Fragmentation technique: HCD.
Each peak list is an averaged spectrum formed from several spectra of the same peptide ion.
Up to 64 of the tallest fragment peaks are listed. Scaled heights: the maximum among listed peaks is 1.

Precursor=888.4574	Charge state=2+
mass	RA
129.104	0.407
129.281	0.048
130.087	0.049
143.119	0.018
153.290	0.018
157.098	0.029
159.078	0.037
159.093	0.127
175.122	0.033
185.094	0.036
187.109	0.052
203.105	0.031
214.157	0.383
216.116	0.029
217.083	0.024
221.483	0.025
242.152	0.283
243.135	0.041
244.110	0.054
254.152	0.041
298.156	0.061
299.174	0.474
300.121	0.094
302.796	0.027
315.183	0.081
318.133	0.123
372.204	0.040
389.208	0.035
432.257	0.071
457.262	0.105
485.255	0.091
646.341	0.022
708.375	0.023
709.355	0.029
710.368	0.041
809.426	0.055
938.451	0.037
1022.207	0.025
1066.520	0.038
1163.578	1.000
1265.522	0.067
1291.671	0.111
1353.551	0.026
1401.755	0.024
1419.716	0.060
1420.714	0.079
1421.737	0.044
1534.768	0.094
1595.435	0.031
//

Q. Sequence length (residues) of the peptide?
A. Residues: 15.

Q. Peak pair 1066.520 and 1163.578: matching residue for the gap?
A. Between the peaks lies a gap of 97.058, matching proline (P), for which the residue mass is 97.053.

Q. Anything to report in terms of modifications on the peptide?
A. Yes, it has carbamidomethylation on the N-terminus.

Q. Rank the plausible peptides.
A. (+57.02)-ALGWKPQETFESGIR 99%

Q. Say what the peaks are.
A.
- 159.093: Imm-W
- 175.122: y1
- 214.157: a2
- 216.116: int GW-CO
- 217.083: int ES
- 242.152: b2
- 244.110: int GW
- 299.174: b3
- 315.183: int WK
- 372.204: int GWK
- 432.257: y4
- 457.262: a4
- 485.255: b4
- 646.341: y11++
- 708.375: y6
- 809.426: y7
- 938.451: y8
- 1066.520: y9
- 1163.578: y10
- 1291.671: y11
- 1534.768: y13